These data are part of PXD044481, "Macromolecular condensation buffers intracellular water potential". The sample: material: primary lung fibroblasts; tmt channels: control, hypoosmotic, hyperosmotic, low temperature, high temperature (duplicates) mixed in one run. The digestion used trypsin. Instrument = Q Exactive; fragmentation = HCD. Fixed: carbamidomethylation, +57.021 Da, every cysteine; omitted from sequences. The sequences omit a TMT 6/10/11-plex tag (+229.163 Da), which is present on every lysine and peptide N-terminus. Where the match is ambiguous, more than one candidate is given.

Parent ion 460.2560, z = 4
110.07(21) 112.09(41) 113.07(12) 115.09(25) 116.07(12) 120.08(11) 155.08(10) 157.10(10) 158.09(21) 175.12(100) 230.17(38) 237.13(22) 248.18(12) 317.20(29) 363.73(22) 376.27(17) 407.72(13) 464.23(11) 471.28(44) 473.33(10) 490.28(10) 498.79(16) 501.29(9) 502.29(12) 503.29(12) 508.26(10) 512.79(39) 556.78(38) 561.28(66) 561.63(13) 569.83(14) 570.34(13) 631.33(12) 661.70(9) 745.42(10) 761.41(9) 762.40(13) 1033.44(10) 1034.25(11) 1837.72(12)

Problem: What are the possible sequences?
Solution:
1) SPGVRPSNPRPGTMR | 99%

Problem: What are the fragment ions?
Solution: imm(R-NH3) at 112.09; internal PG at 155.08; internal GV at 157.10; y1-NH3 at 158.09; y1 at 175.12; tag ion at 230.17; b1 at 317.20; b5++ at 363.73; y7++ at 407.72; y4 at 464.23; b3 at 471.28; y9++ at 508.26; b8++ at 512.79; y10++ at 556.78; y5 at 561.28; b4 at 570.34; y14++ at 761.41

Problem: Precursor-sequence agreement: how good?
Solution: The deviation from the calculated m/z of 460.2559 is +0.3 ppm.

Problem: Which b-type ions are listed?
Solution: b1, b3, b4, b5 and b8.

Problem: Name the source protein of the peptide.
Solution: Son of sevenless homolog 1 (Sos1, Q62245), residues 1037 to 1051; it is shared, with other genes numbering 1.

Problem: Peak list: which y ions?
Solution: y1, y4, y5, y7, y9, y10 and y14.